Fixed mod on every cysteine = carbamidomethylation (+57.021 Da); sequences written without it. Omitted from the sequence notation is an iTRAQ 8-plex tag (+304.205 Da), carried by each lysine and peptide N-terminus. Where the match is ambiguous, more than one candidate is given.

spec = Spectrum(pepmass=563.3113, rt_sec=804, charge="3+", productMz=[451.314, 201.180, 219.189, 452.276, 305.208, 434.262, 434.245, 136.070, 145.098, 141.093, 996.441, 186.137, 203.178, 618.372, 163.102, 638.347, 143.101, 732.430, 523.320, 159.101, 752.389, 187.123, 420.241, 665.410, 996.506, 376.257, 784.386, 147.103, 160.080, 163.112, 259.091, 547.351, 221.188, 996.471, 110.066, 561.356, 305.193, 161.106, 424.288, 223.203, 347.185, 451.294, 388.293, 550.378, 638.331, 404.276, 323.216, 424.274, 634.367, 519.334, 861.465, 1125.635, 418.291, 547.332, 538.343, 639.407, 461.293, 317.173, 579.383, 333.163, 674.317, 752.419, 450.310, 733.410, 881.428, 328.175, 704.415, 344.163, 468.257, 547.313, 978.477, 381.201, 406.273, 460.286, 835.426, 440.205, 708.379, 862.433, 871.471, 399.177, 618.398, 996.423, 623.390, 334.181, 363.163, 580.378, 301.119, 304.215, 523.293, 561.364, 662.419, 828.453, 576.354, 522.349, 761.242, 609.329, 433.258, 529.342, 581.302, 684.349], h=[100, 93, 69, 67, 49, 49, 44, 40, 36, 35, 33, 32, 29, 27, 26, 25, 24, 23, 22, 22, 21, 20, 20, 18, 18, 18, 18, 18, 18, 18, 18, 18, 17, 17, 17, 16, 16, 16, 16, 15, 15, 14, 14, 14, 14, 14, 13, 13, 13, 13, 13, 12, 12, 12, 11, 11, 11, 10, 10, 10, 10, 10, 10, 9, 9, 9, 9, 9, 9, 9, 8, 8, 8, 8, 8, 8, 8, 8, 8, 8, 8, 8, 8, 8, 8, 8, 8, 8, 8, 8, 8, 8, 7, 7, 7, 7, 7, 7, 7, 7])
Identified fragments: 451.31 [y1]; 452.28 [b1]; 638.35 [b3]; 523.32 [b2]; 752.39 [b4]; 996.47 [b6]; 424.29 [a1]; 579.38 [y2]; 881.43 [b5]; 561.36 [y2-H2O]
Candidates:
#1 FADNEDLQK [very strong]
Modified residues: only the fixed ones
Theoretical neutral mass: 1686.9038 Da
Precursor mass error: +4.9 ppm
Explained intensity: 17%
Cleavages seen: 8 of 8
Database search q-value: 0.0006
Observed mass: 1686.912 Da
Residues whose order the peaks leave open: none

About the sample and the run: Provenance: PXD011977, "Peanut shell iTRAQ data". The sample originates from Arachis hypogaea. Experimental condition: run type: fraction series; material: shell; extract: high-pH reversed-phase peptide fraction; itraq channels: mixed treatment conditions. The peptides result from digestion with trypsin. Data acquired on TripleTOF 5600.